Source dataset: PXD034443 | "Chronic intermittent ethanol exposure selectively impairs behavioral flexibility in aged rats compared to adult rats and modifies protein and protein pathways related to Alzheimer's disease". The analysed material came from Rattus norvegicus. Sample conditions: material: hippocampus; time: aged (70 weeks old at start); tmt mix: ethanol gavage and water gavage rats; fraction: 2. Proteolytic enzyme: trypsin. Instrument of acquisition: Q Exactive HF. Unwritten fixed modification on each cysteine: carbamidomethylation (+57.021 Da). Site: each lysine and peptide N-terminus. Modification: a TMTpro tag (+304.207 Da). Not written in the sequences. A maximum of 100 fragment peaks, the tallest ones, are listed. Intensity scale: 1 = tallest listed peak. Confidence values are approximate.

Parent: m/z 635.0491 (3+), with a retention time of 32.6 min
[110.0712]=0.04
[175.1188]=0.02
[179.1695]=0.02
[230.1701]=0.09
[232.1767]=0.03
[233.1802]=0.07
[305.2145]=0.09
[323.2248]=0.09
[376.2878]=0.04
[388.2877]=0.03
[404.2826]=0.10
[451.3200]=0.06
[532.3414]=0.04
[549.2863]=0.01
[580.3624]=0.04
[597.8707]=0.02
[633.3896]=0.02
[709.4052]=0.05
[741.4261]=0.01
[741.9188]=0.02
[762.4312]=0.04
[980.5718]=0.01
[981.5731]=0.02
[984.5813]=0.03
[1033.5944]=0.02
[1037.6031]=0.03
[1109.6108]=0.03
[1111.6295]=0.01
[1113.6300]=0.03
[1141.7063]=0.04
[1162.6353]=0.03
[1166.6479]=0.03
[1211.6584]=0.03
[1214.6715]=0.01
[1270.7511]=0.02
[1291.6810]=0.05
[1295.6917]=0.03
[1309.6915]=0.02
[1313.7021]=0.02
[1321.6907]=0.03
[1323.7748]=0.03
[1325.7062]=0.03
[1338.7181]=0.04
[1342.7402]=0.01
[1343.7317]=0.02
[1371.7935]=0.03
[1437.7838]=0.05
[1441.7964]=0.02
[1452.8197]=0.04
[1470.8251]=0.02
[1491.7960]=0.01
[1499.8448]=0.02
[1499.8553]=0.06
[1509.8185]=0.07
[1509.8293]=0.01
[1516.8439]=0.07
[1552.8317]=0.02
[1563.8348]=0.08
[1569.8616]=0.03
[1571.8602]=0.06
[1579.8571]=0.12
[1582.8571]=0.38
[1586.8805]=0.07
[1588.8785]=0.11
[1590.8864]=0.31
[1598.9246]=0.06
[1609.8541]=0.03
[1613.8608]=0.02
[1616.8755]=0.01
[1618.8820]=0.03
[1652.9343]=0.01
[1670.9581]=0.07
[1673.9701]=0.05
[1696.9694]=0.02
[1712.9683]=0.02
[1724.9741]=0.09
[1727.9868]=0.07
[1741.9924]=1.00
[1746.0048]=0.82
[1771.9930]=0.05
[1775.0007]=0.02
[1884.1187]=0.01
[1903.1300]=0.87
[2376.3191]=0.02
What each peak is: 451.3200 [y1 +K], 580.3624 [y2 +E], 709.4052 [y3 +E], 1141.7063 [y4 +K], 1270.7511 [y5 +E], 1371.7935 [y6 +T], 1499.8553 [y7 +Q], 404.2826 [b1 +V], 532.3414 [b2 +Q], 633.3896 [b3 +T], 762.4312 [b4 +E], 597.8707 [b5++ +K], 1323.7748 [b6 +E], 1452.8197 [b7 +E], 741.4261 [y7-H2O++], 741.9188 [y7-NH3++], 376.2878 [a1], 1903.1300 [p], 305.2145 [cleaved tag]
Best hit: VQTEKEEK
Chance of being right: 90%
PTMs: only the fixed ones | Precursor error: +0.6 ppm | Explained intensity: 25% | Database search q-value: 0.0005 | Taxon: Rattus norvegicus | Residues the ladder does not order: none